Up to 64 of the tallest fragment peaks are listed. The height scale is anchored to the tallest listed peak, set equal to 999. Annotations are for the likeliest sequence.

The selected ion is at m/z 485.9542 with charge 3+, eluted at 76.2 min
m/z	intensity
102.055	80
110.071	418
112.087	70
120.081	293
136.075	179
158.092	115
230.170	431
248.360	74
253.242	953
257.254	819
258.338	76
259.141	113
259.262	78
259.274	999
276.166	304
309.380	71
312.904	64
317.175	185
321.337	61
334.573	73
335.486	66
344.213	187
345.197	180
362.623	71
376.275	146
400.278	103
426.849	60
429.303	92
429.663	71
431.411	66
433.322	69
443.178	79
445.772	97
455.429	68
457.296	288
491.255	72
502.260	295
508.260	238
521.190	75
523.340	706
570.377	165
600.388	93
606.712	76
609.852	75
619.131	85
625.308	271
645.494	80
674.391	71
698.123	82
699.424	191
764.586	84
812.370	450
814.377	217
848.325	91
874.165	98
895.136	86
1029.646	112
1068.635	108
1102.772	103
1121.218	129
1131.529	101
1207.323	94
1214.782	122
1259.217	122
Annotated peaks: 102.055 imm E; 112.087 imm R-NH3; 158.092 y1-NH3; 230.170 intact tag; 259.141 y2-NH3; 276.166 y2; 344.213 b1; 429.303 a2; 457.296 b2; 502.260 y4; 570.377 b3; 699.424 b4
Proposed peptides: {"[+229.1629]-NLIEVRPETR": "almost certain"}
Modifications: a TMT 6/10/11-plex tag on the N-terminus
Molecular formula: C60[13C]4H111N18[15N]O19
Calculated mass: 1454.8408 Da
Error: -0.0 ppm
Explained intensity: 20%
Backbone bonds with an ion: 6 of 9

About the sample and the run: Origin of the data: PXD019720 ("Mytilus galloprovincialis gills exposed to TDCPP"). The sample analysed here came from Mytilus galloprovincialis. Experimental condition: run type: fraction series; material: gills; mixed conditions: control, solvent control (acetone) and TDCPP 10 µg/L at 7 and 28 days; extract: high pH reversed-phase peptide fraction; fraction: fraction 4. The proteins were cleaved with trypsin. Instrument = LTQ Orbitrap Elite.